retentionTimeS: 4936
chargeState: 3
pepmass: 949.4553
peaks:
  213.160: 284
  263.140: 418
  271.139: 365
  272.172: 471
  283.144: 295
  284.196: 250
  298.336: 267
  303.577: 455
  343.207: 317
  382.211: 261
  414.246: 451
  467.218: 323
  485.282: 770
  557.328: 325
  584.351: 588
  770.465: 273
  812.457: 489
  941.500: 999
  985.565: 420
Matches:
1. QAASIC(+71.04)YITSTYASC(+71.04)SLEDIVAAAPR (highly likely)
Mods: propionamide on C6 and propionamide on C15
Formula: C122H196N32O42S2
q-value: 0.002
From protein: 2-Hydroxyacid oxidase 2 (HAO2, Q3ZBW2)
Protein's organism: Bos taurus
Measured neutral mass: 2845.344 Da
Cleavage: one end was not made by the enzyme
Order not shown by the fragments: Q1-A3, S4-L17, D19-I20, P25-R26
Ions assigned: {"213.16": "int IV", "271.14": "b(3)", "272.17": "y(2)", "284.20": "int IVA", "343.21": "y(3)", "414.25": "y(4)", "485.28": "y(5)", "584.35": "y(6)", "812.46": "y(8)", "941.50": "y(9)"}

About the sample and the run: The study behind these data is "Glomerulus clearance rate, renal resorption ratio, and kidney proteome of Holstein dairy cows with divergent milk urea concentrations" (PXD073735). Organism: Bos taurus. Conditions of this sample: strain: German Holstein; material: kidney cortex and medulla; medium: total mixed ration, 15% crude protein. Digestion: trypsin. The instrument was Q Exactive HF.